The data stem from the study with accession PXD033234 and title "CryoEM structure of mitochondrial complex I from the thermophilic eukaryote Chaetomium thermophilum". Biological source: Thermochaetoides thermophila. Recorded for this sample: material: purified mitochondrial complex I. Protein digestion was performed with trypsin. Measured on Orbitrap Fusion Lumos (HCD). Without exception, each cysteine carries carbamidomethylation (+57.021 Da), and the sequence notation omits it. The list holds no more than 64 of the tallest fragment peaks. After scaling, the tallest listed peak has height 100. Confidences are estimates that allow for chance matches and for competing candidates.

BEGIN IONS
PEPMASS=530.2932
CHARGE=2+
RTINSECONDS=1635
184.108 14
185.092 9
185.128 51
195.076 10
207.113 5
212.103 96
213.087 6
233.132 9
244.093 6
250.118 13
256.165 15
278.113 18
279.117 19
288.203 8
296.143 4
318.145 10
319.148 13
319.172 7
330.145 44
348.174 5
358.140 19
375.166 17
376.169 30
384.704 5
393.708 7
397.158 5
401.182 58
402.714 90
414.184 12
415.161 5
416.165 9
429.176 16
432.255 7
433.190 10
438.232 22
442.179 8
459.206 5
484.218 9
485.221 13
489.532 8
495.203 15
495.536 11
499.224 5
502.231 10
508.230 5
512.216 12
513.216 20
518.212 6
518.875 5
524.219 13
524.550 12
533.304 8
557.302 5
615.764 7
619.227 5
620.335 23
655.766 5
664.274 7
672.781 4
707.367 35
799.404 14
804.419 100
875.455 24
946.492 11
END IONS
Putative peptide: LAAPSSTISGR - 99%
Elemental formula: C44H78N14O16
Theoretical neutral mass: 1058.5720 Da
Precursor mass error: -0.2 ppm
Share of listed intensity explained: 37%
Taxon: Chaetomium thermophilum
Measured neutral mass: 1058.572 Da
Residues the ladder does not order: S9-R11
Annotated peaks: {"b2": 185.128, "b3": 256.165, "y3": 319.172, "y8-H2O^2+": 393.708, "y8^2+": 402.714, "y4": 432.255, "y9^2+": 438.232, "y5": 533.304, "y6": 620.335, "y7": 707.367, "y8": 804.419, "y9": 875.455, "y10": 946.492}